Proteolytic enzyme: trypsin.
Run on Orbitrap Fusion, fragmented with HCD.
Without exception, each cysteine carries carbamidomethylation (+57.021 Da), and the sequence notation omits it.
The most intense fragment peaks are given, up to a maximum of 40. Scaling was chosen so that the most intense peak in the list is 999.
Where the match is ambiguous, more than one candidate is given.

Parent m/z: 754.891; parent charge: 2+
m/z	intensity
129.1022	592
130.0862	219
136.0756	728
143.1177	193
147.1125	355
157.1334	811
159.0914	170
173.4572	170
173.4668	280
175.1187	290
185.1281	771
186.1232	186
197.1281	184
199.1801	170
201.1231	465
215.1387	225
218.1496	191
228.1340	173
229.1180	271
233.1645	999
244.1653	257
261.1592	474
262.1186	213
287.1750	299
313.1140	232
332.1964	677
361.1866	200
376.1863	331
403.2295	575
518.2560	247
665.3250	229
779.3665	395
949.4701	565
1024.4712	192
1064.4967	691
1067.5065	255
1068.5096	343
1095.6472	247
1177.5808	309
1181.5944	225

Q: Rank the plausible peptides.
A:
- ALFLDGLNFDGQAK [firm]

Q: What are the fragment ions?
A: 129.1022 = y1-18 | 130.0862 = y1-17 | 147.1125 = y1 | 157.1334 = a2 | 185.1281 = b2 | 201.1231 = y2-17 | 218.1496 = y2 | 228.1340 = int LN | 229.1180 = int LD | 233.1645 = int LF-28 | 261.1592 = int LF | 262.1186 = int NF | 332.1964 = b3 | 376.1863 = int FLD | 403.2295 = y4 | 518.2560 = y5 | 665.3250 = y6 | 779.3665 = y7 | 949.4701 = y9 | 1064.4967 = y10 | 1177.5808 = y11

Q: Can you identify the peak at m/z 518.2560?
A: The peak at m/z 518.2560 is y5: the last 5 residues (DGQAK), charge 1+.

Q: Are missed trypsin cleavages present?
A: Count: 0.

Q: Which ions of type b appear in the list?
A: b2 and b3.